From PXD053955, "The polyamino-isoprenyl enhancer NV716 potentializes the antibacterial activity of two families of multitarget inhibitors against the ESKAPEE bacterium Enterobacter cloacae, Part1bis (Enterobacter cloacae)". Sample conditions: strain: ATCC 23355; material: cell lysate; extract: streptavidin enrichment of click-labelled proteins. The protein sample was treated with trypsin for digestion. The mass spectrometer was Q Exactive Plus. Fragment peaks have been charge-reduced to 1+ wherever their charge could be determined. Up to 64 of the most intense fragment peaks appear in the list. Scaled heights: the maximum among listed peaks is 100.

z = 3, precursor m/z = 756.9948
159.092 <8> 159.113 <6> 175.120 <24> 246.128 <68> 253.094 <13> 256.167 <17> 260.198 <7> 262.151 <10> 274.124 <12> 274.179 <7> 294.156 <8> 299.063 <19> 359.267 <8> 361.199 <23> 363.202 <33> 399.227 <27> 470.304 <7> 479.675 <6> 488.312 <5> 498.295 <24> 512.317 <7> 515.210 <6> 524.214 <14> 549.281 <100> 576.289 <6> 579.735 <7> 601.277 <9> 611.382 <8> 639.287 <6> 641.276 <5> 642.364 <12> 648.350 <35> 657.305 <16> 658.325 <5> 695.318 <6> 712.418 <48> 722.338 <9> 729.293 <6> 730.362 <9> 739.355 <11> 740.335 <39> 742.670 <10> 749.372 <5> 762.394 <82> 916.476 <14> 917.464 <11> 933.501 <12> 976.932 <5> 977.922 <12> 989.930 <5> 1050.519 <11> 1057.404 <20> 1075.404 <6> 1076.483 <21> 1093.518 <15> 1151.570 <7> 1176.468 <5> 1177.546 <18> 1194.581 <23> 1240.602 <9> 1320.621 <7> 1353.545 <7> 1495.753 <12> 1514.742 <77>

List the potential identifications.
C(+57.02)IGC(+57.02)HTC(+57.02)SVTC(+57.02)K(+43.01)NVWTSR, probability 90%

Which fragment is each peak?
y4 549.281, y6 762.394, a2 246.128, y5 648.350, y3 363.202, y1 175.120, y9 1194.581, y8-17 1076.483, b9-18 1057.404, y9-17 1177.546, y8 1093.518, y7-17 916.476, b2 274.124, y7 933.501, y2 262.151, Imm-W 159.092, b10-18(2+) 579.735, b9 1075.404, b8-18(2+) 479.675, b6 729.293, b10 1176.468, y16-17(2+) 989.930

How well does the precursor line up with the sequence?
A theoretical m/z of 756.9958 puts the error at -1.4 ppm.

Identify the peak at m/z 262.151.
The peak at m/z 262.151 is y2: the last 2 residues (SR), charge 1+.

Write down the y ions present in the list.
y1, y2, y3, y4, y5, y6, y7, y8 and y9.